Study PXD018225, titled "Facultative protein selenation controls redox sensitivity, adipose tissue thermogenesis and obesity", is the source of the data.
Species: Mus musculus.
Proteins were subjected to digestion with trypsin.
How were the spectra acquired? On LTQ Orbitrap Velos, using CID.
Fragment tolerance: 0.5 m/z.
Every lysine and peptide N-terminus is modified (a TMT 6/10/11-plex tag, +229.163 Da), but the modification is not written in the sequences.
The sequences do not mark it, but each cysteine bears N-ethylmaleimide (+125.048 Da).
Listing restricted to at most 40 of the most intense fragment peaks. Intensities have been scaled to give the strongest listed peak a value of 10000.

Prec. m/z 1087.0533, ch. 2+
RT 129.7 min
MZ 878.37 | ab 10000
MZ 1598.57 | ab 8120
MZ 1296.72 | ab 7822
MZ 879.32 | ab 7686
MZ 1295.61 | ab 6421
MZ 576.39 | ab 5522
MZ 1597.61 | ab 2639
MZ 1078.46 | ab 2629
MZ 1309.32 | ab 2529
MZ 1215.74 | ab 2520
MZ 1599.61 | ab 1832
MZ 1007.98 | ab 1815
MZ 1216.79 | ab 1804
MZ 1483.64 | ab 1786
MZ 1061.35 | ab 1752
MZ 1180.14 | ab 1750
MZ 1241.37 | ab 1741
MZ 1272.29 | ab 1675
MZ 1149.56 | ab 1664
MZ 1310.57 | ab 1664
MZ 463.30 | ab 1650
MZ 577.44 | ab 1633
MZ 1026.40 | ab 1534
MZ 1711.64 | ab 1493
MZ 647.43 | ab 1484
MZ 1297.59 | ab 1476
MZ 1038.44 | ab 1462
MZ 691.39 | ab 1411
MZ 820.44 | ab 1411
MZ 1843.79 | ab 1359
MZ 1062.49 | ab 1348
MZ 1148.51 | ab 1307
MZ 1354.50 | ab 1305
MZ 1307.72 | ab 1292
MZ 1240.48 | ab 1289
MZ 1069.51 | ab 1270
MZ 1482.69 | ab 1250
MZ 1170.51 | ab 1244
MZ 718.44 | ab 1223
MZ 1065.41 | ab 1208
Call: TCGFDFSGALEDISK
Estimated confidence: firm
Modifications: only the fixed ones
Elemental formula: C91[13C]8H151N19[15N]2O31S
Calculated mass: 2172.0815 Da
Explained intensity: 34%
Observed mass: 2172.092 Da
Residues the ladder does not order: T1-D5, S7-A9, S14-K15
Matched peaks:
463.30,y2
576.39,y3
577.44,y3 isotope
691.39,y4
820.44,y5
878.37,b5
1148.51,y9
1240.48,b9
1295.61,y10
1482.69,b11
1597.61,b12